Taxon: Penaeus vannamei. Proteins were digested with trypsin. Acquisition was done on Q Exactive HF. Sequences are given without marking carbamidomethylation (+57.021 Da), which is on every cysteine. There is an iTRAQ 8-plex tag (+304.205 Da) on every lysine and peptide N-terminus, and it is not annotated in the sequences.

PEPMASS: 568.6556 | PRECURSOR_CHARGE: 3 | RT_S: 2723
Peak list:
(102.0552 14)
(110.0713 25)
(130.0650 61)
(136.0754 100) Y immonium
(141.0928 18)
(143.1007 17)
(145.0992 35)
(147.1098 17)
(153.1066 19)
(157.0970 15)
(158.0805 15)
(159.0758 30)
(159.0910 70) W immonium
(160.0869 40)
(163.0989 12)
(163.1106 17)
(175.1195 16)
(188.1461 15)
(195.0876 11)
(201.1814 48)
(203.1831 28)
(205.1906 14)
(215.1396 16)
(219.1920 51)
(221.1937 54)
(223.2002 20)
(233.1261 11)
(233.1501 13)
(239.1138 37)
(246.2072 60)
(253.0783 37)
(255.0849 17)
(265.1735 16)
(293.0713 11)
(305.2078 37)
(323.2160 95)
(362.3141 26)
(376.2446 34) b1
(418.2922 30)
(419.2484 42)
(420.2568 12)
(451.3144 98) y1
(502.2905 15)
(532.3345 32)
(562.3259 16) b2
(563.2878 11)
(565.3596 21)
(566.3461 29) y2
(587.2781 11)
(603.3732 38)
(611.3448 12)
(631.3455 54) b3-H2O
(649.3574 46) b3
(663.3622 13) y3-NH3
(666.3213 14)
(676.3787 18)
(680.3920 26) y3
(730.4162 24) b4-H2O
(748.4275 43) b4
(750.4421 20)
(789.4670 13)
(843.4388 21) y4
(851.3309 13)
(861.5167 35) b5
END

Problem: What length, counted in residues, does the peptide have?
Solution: The peptide is 9 residues long.

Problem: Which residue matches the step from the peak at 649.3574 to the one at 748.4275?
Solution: The distance between the peaks is 99.0701, which fits the residue mass of valine (V), 99.0684.

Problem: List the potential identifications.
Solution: AWSVLYNDK, confident, 99%

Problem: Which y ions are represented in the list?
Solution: y1, y2, y3 and y4.

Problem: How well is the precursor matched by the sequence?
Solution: Against the calculated m/z of 568.6574, the error is -3.2 ppm.